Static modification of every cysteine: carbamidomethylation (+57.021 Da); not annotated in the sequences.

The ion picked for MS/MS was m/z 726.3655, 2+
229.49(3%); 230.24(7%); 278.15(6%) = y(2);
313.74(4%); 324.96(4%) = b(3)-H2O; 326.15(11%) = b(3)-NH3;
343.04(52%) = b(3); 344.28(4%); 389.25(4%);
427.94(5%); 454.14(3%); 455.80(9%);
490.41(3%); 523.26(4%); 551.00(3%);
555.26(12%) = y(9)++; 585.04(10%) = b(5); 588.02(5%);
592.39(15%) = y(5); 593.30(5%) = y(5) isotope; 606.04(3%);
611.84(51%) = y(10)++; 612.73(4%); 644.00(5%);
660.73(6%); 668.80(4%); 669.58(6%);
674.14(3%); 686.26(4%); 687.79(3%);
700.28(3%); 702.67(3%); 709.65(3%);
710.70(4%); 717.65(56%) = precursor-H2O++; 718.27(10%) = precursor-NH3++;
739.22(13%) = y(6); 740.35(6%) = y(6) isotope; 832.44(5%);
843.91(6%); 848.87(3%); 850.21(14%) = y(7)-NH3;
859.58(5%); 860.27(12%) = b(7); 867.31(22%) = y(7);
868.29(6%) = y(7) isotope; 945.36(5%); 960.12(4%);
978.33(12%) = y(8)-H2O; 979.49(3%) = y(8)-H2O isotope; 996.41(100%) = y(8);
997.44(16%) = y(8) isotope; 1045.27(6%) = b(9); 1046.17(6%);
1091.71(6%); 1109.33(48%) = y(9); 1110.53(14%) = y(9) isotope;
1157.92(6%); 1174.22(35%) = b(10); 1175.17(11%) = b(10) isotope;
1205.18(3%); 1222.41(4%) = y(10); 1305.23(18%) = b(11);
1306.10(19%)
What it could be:
1. NDLIEQFGKEMK, confident, 99%
Elemental formula: C63H102N16O21S; Calculated monoisotopic mass: 1450.7126 Da; Precursor mass error: +2.6 ppm; From protein: Aldehyde-alcohol dehydrogenase (C8U37_1337, A0A2T5I843); Observed mass: 1450.716 Da; Order taken from the database: N1-D2, G8-K9

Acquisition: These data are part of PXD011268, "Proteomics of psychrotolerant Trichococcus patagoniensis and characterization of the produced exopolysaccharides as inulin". Organism: Trichococcus patagoniensis. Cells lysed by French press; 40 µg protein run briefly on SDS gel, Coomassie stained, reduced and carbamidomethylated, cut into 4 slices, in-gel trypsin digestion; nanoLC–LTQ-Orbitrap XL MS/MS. Conditions of this sample: strain: DSM 18806T; material: cells; treatment: growth at 30 °C; extract: French press lysate, in-gel tryptic digest; fraction: gel slice a. The digest was prepared with trypsin. The experiment used CID for fragmentation. Fragment tolerance: 0.5 m/z.